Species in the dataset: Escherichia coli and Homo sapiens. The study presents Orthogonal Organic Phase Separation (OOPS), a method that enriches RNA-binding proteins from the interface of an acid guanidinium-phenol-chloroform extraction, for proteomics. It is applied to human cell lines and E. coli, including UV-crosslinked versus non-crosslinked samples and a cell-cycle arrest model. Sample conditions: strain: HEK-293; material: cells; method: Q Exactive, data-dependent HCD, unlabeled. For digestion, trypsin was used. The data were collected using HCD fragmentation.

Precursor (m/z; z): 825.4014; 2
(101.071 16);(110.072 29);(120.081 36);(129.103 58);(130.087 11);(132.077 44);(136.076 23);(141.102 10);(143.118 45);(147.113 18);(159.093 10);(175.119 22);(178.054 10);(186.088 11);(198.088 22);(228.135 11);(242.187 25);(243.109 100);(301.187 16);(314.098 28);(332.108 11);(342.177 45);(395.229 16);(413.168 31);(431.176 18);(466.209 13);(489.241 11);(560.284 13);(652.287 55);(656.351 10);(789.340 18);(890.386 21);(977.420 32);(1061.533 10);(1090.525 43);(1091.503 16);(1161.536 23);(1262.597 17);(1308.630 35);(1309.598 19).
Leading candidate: [+57.0215]-GQVFALSTHPYGC[+57.0215]R
Estimated confidence: 70%
Also possible: other [30%]
Explained peaks: {"101.071": "imm Q", "110.072": "imm H", "120.081": "imm F", "136.076": "imm Y", "175.119": "y1", "228.135": "internal QV", "243.109": "b2", "342.177": "b3", "489.241": "b4", "560.284": "b5", "652.287": "y5", "656.351": "b6-NH3", "789.340": "y6", "890.386": "y7", "977.420": "y8", "1090.525": "y9", "1161.536": "y10", "1308.630": "y11"}